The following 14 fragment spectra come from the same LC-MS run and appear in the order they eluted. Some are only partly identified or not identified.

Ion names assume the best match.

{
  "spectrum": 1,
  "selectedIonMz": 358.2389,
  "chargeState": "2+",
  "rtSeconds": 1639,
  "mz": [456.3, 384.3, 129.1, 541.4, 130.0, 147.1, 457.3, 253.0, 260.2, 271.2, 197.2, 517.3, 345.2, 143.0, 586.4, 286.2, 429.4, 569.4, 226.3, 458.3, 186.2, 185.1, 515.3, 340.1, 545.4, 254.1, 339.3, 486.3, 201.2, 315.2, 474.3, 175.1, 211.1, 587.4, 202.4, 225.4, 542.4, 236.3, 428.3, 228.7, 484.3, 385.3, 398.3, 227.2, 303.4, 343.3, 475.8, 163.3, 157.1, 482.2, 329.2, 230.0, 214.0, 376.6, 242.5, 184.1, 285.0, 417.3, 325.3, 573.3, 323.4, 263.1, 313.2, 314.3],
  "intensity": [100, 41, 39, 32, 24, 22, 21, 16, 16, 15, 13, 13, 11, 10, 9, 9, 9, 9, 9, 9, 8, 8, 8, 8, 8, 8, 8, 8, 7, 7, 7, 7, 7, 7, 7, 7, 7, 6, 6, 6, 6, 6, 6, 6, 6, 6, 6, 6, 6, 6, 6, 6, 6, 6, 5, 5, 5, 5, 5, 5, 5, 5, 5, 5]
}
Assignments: -
Shortlist: not identified

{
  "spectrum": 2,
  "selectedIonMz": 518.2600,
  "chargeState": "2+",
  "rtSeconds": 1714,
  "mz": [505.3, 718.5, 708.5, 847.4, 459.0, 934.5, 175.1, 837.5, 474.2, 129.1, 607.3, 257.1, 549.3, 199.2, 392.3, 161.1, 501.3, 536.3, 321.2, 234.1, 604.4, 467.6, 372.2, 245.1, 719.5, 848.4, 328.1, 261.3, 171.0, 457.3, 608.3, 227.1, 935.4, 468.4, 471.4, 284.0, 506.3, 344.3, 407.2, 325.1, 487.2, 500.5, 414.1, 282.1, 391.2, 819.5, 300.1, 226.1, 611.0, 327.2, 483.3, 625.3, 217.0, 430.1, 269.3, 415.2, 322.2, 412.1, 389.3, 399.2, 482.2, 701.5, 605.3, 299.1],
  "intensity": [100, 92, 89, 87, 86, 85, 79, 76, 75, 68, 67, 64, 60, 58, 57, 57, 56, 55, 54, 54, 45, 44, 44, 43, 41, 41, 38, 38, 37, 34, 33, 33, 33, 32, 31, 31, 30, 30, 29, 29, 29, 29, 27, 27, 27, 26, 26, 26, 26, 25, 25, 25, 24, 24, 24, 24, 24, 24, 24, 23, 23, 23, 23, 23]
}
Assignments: -
Shortlist: not identified

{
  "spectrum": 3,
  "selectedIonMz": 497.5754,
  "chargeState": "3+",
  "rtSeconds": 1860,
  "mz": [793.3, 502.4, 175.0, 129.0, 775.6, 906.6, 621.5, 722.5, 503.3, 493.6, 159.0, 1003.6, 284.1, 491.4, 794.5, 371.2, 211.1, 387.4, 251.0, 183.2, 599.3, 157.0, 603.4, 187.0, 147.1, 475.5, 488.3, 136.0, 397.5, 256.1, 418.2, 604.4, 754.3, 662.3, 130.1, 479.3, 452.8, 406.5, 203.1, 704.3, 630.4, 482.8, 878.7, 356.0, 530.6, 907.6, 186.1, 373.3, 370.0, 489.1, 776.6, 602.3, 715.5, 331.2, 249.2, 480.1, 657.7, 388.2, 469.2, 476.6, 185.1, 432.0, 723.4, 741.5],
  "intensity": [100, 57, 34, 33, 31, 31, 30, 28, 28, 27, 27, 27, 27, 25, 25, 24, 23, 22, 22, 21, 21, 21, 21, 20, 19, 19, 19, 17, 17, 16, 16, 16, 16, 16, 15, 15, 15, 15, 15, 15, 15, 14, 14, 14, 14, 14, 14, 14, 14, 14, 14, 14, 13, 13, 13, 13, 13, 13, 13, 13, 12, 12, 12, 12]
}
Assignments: 147.1 y1 +K, 371.2 y3 +HS, 621.5 y5 +SY, 722.5 y6 +T, 793.3 y7 +A, 906.6 y8 +L, 1003.6 y9 +P, 502.4 y9^2+, 203.1 b2 +DS, 488.3 b5 +VGE, 479.3 b10^2+, 129.0 y1-H2O, 603.4 y5-H2O, 185.1 b2-H2O, 175.0 a2, 397.5 y7^2+ or y11^3+, 136.0 Y immonium, 723.4 y6 13C, 794.5 y7 13C, 907.6 y8 13C
Shortlist:
1. DSVGEPLATSYHSK, probability 98%
PTMs: none
Chemical formula: C64H99N17O24
Explained intensity: 42%
Backbone bonds with an ion: 9 of 13

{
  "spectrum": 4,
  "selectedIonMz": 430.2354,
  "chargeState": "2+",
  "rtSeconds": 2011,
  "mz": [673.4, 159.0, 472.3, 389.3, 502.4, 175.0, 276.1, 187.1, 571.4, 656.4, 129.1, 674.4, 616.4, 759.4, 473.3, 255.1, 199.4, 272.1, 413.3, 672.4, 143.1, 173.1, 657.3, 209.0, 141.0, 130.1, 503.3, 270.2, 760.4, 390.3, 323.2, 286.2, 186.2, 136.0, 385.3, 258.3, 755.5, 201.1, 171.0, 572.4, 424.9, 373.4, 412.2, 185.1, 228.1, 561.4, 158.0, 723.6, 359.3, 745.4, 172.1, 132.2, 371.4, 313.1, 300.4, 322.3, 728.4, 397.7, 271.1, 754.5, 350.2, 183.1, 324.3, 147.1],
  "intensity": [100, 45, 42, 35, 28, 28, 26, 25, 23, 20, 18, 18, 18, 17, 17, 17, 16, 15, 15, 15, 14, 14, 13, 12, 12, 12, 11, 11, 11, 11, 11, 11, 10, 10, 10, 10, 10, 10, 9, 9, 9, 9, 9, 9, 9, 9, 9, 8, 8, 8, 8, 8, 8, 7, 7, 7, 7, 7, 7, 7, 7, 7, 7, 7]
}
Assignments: 276.1 y2 +TR, 389.3 y3 +L, 502.4 y4 +L, 616.4 y5 +N, 673.4 y6 +G, 187.1 b2 +DA, 656.4 y6-NH3, 159.0 a2, 390.3 y3 13C, 503.3 y4 13C, 674.4 y6 13C
Shortlist:
1. DAGNLLTR, probability 95%
PTMs: none
Chemical formula: C35H62N12O13
Explained intensity: 36%
Backbone bonds with an ion: 5 of 7

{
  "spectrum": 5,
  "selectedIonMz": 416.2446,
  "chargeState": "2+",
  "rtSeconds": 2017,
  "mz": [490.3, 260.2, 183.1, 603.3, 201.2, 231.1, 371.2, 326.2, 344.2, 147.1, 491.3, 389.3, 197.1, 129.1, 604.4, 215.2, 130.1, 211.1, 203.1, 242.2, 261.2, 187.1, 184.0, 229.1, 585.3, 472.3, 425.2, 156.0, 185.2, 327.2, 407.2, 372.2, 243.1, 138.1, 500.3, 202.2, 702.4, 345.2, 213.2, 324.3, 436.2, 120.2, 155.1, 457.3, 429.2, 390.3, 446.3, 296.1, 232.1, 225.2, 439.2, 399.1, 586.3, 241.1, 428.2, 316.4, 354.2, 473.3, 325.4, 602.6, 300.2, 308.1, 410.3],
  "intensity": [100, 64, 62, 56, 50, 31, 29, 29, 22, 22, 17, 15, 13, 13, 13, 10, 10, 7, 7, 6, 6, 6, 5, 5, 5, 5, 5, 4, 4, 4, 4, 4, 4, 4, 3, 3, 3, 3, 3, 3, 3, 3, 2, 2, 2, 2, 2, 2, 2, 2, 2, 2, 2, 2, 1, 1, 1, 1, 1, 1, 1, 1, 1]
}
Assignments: 147.1 y1 +K, 260.2 y2 +L, 389.3 y3 +E, 490.3 y4 +T, 603.3 y5 +I, 702.4 y6 +V, 229.1 b2 +EV, 129.1 y1-H2O, 242.2 y2-H2O, 371.2 y3-H2O, 472.3 y4-H2O, 585.3 y5-H2O, 211.1 b2-H2O, 324.3 b3-H2O, 425.2 b4-H2O, 201.2 a2, 407.2 p-H2O^2+, 390.3 y3 13C, 491.3 y4 13C, 604.4 y5 13C
Shortlist:
1. EVITELK, probability 50%
2. EVLTELK, probability 50%

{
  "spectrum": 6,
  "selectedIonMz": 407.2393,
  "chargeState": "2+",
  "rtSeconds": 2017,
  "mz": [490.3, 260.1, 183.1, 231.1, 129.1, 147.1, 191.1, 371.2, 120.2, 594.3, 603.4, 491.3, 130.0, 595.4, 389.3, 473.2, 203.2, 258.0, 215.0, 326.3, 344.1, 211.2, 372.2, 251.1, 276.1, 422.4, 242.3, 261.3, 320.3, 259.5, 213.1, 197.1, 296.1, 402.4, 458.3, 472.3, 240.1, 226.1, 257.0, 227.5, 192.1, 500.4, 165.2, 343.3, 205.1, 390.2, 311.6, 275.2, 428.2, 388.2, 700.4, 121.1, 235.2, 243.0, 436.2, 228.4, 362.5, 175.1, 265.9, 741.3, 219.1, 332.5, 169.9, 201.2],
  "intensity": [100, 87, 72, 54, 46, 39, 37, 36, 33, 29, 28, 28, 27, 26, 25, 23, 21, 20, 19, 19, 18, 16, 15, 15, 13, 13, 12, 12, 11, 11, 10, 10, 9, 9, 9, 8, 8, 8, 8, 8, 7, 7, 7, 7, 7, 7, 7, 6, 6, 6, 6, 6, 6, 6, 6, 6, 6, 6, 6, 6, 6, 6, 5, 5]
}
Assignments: 147.1 y1 +K, 276.1 y2 +E, 389.3 y3 +L, 603.4 y5 +DV, 700.4 y6 +P, 211.2 b2 +IP, 326.3 b3 +D, 129.1 y1-H2O, 183.1 a2, 390.2 y3 13C
Shortlist:
1. IPDVLEK, probability 90%
PTMs: none
Chemical formula: C37H64N8O12
Explained intensity: 24%
Backbone bonds with an ion: 6 of 6

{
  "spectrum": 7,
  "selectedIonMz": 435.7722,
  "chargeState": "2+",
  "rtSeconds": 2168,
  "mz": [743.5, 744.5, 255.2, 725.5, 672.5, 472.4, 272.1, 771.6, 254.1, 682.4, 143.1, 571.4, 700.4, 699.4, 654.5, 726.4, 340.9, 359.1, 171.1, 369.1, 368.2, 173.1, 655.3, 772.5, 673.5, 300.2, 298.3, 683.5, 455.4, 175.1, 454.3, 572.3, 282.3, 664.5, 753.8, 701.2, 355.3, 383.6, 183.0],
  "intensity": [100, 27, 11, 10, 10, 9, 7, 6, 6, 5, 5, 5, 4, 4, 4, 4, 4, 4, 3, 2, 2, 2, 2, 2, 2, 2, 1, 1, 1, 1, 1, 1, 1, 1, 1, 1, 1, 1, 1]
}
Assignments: -
Shortlist: none found

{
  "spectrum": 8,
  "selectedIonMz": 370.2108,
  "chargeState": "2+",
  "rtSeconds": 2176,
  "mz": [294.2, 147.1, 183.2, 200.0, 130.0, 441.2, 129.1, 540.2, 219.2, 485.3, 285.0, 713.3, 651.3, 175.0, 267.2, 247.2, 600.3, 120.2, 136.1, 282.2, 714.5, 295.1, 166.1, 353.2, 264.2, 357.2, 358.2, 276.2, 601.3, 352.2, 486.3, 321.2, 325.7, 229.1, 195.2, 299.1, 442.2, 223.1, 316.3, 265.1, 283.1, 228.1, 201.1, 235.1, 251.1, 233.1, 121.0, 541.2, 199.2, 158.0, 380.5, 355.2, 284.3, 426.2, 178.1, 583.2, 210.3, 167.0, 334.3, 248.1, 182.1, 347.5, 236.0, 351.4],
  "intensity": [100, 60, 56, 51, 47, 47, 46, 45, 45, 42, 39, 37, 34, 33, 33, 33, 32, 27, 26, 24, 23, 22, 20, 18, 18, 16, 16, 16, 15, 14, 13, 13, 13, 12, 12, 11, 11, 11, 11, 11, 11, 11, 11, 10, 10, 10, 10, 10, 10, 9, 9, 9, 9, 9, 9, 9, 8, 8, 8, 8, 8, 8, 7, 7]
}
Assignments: -
Shortlist: unknown

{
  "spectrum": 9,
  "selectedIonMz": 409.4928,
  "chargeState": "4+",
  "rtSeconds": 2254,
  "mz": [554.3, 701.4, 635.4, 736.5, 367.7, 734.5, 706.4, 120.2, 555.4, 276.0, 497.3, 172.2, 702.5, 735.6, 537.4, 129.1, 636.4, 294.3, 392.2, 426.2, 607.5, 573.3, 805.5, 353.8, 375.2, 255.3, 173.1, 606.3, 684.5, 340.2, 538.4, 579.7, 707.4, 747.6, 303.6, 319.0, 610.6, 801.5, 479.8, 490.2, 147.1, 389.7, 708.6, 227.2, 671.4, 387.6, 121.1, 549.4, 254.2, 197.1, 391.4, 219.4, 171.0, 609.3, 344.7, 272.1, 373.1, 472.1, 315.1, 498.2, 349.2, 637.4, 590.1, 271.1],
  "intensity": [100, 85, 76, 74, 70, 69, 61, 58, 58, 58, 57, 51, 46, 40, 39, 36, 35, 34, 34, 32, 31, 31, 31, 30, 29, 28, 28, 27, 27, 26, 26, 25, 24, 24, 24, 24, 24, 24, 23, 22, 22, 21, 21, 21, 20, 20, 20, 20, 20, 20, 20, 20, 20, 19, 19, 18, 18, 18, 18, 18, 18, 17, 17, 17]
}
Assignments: -
Shortlist: not identified

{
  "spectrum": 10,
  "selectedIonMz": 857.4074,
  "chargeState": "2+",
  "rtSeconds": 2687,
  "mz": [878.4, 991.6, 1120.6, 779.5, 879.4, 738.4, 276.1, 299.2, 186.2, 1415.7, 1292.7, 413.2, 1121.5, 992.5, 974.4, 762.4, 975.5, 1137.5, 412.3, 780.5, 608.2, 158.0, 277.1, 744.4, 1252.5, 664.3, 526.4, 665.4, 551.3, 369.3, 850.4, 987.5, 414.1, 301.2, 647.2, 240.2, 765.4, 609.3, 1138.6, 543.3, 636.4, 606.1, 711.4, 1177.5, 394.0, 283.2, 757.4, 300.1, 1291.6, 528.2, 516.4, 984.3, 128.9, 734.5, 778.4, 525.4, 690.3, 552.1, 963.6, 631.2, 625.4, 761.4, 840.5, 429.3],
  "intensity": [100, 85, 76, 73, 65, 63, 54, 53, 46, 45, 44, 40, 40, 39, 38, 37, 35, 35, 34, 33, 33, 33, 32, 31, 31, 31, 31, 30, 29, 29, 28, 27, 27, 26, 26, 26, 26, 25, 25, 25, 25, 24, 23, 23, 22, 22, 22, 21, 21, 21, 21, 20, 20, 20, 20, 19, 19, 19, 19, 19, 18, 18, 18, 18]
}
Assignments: -
Shortlist: unknown

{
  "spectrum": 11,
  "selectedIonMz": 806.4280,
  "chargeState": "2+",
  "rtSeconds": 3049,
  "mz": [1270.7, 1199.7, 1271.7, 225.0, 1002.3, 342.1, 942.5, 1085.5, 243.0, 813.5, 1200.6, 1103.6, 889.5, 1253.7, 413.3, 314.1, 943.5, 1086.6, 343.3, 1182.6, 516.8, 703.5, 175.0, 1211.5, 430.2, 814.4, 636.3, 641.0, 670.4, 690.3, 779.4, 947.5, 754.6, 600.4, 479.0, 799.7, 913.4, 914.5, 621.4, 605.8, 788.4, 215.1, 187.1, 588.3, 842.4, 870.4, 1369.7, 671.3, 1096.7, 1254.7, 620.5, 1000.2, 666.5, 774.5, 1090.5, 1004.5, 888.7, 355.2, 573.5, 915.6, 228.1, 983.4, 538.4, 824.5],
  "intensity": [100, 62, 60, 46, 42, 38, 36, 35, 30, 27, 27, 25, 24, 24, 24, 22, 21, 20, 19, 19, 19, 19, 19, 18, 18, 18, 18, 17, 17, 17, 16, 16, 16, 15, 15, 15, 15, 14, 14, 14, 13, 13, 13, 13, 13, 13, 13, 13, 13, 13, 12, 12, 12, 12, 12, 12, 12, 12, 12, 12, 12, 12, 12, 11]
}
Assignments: -
Shortlist: no confident match

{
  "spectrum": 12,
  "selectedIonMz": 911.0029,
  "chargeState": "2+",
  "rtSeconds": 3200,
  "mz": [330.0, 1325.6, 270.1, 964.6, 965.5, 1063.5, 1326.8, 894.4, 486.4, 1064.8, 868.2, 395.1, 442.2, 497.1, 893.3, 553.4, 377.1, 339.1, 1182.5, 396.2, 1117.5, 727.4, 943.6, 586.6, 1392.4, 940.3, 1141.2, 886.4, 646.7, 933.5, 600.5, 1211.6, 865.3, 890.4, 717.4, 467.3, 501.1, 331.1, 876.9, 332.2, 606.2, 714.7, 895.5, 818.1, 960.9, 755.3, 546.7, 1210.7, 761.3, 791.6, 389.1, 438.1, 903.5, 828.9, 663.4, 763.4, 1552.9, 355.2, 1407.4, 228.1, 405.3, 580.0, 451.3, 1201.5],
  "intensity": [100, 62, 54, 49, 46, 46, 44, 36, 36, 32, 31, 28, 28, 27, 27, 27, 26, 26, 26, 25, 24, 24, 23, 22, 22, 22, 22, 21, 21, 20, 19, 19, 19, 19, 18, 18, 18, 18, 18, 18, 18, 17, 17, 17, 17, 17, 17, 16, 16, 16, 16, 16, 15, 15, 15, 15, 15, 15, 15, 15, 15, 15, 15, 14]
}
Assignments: 389.1 y3 +LTR, 486.4 y4 +P, 964.6 y7 +WYE, 1063.5 y8 +V, 1210.7 y9 +F, 1325.6 y10 +D, 663.4 y10^2+, 270.1 b3 +VGI, 355.2 a4, 1326.8 y10 13C
Shortlist:
1. VGILLDFVWYEPLTR, probability 80%

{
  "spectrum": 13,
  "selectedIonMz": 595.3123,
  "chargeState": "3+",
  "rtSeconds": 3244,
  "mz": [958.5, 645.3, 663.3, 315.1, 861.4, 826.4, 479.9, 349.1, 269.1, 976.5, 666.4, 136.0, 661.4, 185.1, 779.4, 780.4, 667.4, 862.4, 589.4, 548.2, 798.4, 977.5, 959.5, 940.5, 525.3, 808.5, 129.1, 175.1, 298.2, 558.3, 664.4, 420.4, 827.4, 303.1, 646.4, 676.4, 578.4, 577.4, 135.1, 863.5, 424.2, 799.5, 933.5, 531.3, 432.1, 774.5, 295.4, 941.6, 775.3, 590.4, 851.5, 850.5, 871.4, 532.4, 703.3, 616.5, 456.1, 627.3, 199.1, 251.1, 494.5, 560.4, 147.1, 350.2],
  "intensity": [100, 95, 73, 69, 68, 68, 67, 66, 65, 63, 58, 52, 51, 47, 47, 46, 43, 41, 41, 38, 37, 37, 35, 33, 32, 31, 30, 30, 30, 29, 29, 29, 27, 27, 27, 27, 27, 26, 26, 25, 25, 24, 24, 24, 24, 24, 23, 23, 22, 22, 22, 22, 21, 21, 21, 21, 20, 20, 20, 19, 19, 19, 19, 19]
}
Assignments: -
Shortlist: no confident match

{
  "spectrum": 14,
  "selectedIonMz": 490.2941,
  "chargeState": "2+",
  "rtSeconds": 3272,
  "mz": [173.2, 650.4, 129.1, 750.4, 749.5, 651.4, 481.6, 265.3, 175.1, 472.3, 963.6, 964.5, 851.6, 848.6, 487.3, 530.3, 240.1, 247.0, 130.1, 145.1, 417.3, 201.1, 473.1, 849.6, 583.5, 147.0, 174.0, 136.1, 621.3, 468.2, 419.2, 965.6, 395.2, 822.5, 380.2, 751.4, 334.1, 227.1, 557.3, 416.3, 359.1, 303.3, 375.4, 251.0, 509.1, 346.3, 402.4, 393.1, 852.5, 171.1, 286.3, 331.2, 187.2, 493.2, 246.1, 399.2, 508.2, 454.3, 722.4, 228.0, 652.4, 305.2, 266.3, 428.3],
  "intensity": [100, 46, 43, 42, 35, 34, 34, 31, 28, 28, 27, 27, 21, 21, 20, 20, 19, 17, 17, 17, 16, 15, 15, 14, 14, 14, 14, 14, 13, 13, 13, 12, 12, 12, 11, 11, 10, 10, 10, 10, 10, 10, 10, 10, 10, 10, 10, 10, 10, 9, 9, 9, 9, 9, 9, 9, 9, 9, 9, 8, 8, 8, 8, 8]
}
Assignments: 147.0 y1 +K, 246.1 y2 +V, 359.1 y3 +L, 472.3 y4 +I, 750.4 y6 +YD, 851.6 y7 +T, 393.1 b3 +KTY, 508.2 b4 +D, 621.3 b5 +I, 129.1 y1-H2O, 481.6 p-H2O^2+, 136.1 Y immonium, 751.4 y6 13C, 852.5 y7 13C
Shortlist:
1. KTYDILVK, probability 95%
PTMs: none
Chemical formula: C46H78N10O13
Explained intensity: 24%
Backbone bonds with an ion: 7 of 7

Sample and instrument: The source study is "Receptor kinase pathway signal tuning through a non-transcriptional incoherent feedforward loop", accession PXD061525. Material from Arabidopsis thaliana was analysed. Conditions of this sample: treatment: CLE45 peptide; material: roots; dose: 20 nM; time: 3 h treatment; extract: anti-GFP immunoprecipitate, gel lane 15-250 kDa. The protease here was trypsin. The experiment used Orbitrap Fusion as its mass spectrometer. MS2 resolution: low (0.5 m/z tolerance).